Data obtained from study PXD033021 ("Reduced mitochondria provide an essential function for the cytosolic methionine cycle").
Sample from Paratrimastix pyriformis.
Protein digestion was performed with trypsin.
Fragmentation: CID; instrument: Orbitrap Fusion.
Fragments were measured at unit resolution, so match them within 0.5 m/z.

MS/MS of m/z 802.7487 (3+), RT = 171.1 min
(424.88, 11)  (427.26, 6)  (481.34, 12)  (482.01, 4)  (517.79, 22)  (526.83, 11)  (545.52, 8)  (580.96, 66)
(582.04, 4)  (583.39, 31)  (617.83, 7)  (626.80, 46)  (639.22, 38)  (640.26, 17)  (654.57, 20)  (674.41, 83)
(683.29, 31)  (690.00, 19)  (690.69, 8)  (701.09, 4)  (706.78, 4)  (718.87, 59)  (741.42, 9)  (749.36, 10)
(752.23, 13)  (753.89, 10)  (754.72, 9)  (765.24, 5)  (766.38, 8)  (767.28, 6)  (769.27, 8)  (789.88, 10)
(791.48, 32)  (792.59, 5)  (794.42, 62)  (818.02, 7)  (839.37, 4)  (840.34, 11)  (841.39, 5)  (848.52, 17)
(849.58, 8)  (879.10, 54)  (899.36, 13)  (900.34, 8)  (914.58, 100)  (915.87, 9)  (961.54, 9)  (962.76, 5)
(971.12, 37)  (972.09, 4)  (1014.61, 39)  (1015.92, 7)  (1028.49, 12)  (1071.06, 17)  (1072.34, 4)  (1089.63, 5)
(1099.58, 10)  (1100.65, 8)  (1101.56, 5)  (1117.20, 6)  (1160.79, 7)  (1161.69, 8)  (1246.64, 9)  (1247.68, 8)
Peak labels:
| m/z | ion |
|---|---|
| 427.26 | y3+ +HDR |
| 639.22 | y5+ +PD |
| 752.23 | y6+ +I |
| 899.36 | y7+ +F |
| 1028.49 | y8+ +E |
| 1099.58 | y9+ +A |
| 1246.64 | y10+ +F |
| 749.36 | b5+ |
| 848.52 | b6+ +V |
| 424.88 | b6++ |
| 961.54 | b7+ +L |
| 481.34 | b7++ |
| 1089.63 | b8+ +Q |
| 1160.79 | b9+ +A |
| 580.96 | b9++ |
| 654.57 | b10++ +F |
| 690.00 | b11++ +A |
| 640.26 | y5+ M+1 |
| 849.58 | b6+ M+1 |
| 900.34 | y7+ M+1 |
| 1100.65 | y9+ M+1 |
| 1247.68 | y10+ M+1 |
Sequence: (+229.16)-YAGLDVLQAFAEFIPDHDR - fairly confident, 90%
PTMs: a TMT 6/10/11-plex tag on the N-terminus | Elemental formula: C108[13C]4H165N26[15N]O32 | Theoretical neutral mass: 2405.2219 Da | Mass error: +1.0 ppm | Share of listed intensity explained: 29% | Source protein: non-specific serine/threonine protein kinase (PAPYR_2019, A0ABQ8UV66) | Protein positions: 625-643 | Precursor neutral mass: 2405.224 Da | Specificity: one end was not made by the enzyme | Residues whose order the peaks leave open: Y1-D5, P15-D16, H17-R19